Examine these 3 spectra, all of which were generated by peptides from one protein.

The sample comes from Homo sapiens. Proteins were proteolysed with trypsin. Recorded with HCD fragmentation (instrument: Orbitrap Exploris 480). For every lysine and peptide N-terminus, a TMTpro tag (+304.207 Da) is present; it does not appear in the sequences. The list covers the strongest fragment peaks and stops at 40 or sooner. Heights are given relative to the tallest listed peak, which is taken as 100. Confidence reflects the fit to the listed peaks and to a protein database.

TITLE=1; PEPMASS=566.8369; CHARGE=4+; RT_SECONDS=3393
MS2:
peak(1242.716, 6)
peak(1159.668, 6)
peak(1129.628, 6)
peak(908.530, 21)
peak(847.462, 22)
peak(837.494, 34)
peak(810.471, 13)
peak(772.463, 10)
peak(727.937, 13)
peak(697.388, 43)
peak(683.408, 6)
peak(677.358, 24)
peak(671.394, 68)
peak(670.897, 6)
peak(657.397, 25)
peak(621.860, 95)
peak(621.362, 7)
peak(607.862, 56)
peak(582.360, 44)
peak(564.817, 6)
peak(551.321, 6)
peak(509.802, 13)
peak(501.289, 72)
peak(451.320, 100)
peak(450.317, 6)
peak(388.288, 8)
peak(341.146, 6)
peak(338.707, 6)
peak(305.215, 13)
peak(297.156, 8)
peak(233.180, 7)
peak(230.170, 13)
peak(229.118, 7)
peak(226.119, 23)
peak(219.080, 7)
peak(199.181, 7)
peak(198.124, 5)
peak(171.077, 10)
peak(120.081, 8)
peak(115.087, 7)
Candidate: GTGRIPDQLVILDMK [99%]
Explained peaks: {"451.320": "y1", "582.360": "y2", "697.388": "y3", "810.471": "y4", "338.707": "b4 2+", "501.289": "b7 2+", "1129.628": "b8", "1242.716": "b9", "621.860": "b9 2+", "671.394": "b10 2+", "727.937": "b11 2+", "772.463": "b5-NH3", "229.118": "internal-LD", "341.146": "internal-PDQ", "305.215": "cleaved tag"}

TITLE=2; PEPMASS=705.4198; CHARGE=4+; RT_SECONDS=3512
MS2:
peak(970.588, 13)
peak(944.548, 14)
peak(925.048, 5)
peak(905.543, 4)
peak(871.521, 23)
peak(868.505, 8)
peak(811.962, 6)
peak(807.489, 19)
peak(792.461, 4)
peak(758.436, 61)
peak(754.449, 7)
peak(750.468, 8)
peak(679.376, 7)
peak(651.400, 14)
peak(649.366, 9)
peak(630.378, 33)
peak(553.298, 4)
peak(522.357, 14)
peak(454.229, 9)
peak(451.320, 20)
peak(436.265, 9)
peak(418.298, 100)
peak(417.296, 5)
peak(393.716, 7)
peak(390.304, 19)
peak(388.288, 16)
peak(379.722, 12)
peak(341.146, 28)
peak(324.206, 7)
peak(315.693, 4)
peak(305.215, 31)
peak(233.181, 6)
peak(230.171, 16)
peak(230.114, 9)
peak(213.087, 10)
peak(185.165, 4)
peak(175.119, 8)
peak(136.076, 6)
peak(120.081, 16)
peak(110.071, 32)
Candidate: IPDQLVILDMKHGVEAK [99%]
Explained peaks: {"451.320": "y1", "522.357": "y2", "651.400": "y3", "750.468": "y4", "807.489": "y5", "944.548": "y6", "754.449": "y8 2+", "811.962": "y9 2+", "868.505": "y10 2+", "925.048": "y11 2+", "418.298": "b1", "630.378": "b3", "758.436": "b4", "871.521": "b5", "970.588": "b6", "390.304": "a1", "213.087": "internal-PD", "341.146": "internal-PDQ", "454.229": "internal-PDQL", "553.298": "internal-PDQLV", "679.376": "internal-DMK", "792.461": "internal-LDMK", "110.071": "immonium H", "305.215": "cleaved tag"}

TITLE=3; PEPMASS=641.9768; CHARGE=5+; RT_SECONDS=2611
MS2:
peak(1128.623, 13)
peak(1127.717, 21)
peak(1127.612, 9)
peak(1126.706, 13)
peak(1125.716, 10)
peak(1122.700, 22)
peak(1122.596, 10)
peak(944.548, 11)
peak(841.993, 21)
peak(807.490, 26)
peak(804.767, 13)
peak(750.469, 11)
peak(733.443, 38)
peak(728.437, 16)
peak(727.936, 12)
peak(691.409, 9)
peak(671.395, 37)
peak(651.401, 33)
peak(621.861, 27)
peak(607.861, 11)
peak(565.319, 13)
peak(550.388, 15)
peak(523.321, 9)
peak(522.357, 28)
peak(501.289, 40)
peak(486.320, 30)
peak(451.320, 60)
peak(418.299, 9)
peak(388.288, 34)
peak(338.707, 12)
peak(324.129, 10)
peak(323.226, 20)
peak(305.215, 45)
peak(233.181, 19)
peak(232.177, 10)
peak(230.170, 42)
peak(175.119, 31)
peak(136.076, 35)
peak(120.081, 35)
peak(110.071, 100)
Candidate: GTGRIPDQLVILDM[Oxidation]KHGVEAK [99%]
Explained peaks: {"451.320": "y1", "522.357": "y2", "651.401": "y3", "750.469": "y4", "807.490": "y5", "944.548": "y6", "338.707": "b4 2+", "501.289": "b7 2+", "565.319": "b8 2+", "621.861": "b9 2+", "671.395": "b10 2+", "727.936": "b11 2+", "841.993": "b13 2+", "733.443": "y4-NH3", "110.071": "immonium H", "305.215": "cleaved tag", "728.437": "b11 2+ iso1"}

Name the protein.
Transmembrane emp24 domain-containing protein 10 (TMED10, P49755).

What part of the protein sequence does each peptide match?
GTGRIPDQLVILDMK (113-127), GTGRIPDQLVILDMKHGVEAK (113-133), IPDQLVILDMKHGVEAK (117-133).

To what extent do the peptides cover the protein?
Residue count: 21 covered of 219 total (10%).